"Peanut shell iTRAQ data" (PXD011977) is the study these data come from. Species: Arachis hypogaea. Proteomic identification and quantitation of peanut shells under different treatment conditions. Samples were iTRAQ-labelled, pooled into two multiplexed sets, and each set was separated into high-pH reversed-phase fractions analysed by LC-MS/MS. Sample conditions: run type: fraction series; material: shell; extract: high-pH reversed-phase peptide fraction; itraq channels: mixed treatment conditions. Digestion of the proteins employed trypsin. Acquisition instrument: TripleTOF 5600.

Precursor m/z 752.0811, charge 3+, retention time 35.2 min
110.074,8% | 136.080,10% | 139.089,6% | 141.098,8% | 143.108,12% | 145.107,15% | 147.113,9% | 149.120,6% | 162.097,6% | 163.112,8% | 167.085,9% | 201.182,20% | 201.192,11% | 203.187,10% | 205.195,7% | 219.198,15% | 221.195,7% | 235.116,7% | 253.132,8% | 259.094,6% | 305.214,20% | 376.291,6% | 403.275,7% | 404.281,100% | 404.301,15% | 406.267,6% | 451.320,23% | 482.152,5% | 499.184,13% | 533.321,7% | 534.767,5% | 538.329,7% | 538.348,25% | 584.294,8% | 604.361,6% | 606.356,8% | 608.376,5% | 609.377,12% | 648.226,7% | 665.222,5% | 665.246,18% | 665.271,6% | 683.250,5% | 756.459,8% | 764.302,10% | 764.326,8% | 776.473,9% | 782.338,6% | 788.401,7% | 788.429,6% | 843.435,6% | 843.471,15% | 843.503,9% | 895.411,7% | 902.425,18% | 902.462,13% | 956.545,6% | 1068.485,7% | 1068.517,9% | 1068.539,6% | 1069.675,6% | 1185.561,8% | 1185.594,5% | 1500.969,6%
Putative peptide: [iTRAQ8plex]-VPGN[Deamidated]DNPSVLISFASK[iTRAQ8plex] (80%) / [iTRAQ8plex]-VPGNDN[Deamidated]PSVLISFASK[iTRAQ8plex] (15%)
The fragments leave the site open.
Precursor neutral mass: 2253.221 Da
Peak identities (best match):
  451.320 y1
  538.348 y2
  609.377 y3
  756.459 y4
  843.503 y5
  1069.675 y7
  404.281 b1
  788.401 b5
  902.462 b6
  1185.594 b9
  1068.517 b8-H2O
  376.291 a1
  305.214 whole tag